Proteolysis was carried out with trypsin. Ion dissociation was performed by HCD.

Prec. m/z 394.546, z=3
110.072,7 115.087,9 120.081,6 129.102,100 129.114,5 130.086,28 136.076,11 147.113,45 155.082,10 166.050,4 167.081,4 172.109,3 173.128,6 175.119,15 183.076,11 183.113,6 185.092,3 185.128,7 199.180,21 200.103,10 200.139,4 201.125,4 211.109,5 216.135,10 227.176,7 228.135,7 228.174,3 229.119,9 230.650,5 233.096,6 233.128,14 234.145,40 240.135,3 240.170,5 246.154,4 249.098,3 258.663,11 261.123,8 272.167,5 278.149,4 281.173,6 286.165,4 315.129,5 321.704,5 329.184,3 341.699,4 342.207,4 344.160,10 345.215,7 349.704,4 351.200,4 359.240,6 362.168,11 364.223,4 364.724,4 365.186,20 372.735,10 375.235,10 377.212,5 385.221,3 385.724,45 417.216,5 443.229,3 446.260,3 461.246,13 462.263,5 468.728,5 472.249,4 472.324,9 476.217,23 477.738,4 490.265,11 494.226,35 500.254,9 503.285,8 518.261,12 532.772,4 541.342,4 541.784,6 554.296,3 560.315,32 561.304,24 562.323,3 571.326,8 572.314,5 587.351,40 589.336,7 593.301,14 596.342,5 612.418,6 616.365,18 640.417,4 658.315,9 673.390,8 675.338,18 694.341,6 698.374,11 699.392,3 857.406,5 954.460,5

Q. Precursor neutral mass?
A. Result 1180.616 Da; calc: (m/z − 1.00728) × 3.

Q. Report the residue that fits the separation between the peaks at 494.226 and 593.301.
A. Spacing 99.075 -> valine (V), residue mass 99.068.

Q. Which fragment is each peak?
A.
147.113  y1
234.145  y2
365.186  y3
494.226  y4
593.301  y5
694.341  y6
857.406  y7
954.460  y8
477.738  y8^2
541.784  y9^2
228.174  b2
589.336  b5
518.261  b9^2
129.102  y1-H2O
130.086  y1-NH3
216.135  y2-H2O
476.217  y4-H2O
468.728  y8-H2O^2
532.772  y9-H2O^2
571.326  b5-H2O
572.314  b5-NH3
286.165  b5-H2O^2
344.160  int PYT-H2O
362.168  int PYT
490.265  int KPYT
136.076  Y immonium

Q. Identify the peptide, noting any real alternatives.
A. {"VKPYTVEMSK": "firm, 99%"}
Likely interfering peptide: AQDILAR [z=2] - y1 175.119, b2 200.103, y2 246.154, b3 315.129, y3 359.240, y4 472.324, y5 587.351